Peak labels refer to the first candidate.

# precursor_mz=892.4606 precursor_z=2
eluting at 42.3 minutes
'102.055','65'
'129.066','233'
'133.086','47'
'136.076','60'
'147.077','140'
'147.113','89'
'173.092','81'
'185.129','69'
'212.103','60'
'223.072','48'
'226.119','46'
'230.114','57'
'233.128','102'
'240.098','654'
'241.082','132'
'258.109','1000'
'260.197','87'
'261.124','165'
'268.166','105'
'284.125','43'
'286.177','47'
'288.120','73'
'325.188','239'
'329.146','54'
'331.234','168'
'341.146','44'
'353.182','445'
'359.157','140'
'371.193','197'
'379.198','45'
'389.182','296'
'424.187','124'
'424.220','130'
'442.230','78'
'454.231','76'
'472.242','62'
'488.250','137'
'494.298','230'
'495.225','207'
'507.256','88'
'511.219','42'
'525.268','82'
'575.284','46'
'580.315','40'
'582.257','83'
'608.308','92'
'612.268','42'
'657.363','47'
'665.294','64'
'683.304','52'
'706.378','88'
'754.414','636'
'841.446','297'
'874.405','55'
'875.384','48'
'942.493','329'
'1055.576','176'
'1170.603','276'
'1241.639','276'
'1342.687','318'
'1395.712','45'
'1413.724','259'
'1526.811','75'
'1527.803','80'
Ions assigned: 147.113 y1, 260.197 y2, 331.234 y3, 494.298 y4, 657.363 y5, 754.414 y6, 841.446 y7, 942.493 y8, 1055.576 y9, 1170.603 y10, 1241.639 y11, 1342.687 y12, 1413.724 y13, 1526.811 y14, 258.109 b2, 371.193 b3, 442.230 b4, 1395.712 y13-H2O, 240.098 b2-H2O, 241.082 b2-NH3, 353.182 b3-H2O, 424.220 b4-H2O, 525.268 b5-H2O, 102.055 a1, 230.114 a2, 173.092 int AT, 185.129 int IA, 233.128 int PY-CO, 261.124 int PY, 268.166 int IAT-H2O, 286.177 int IAT, 288.120 int TAD, 359.157 int ATAD, 424.187 int PYY, 495.225 int PYYA, 511.219 int SPYY, 608.308 int PYYAL, 136.076 immonium Y, 1527.803 y14 isotope
Top hit: EQIATADITSPYYALK
How sure: 99%
Mods: none
Molecular formula: C81H126N18O27
Calculated mass: 1782.9040 Da
Precursor mass error: +1.5 ppm
Matched intensity: 78%

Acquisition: The sample originates from Prevotella intermedia ATCC 25611 = DSM 20706. Recorded for this sample: strain: ATCC 25611. Enzymatic digestion was performed using trypsin. Measurements were performed with Orbitrap Fusion Lumos as the instrument.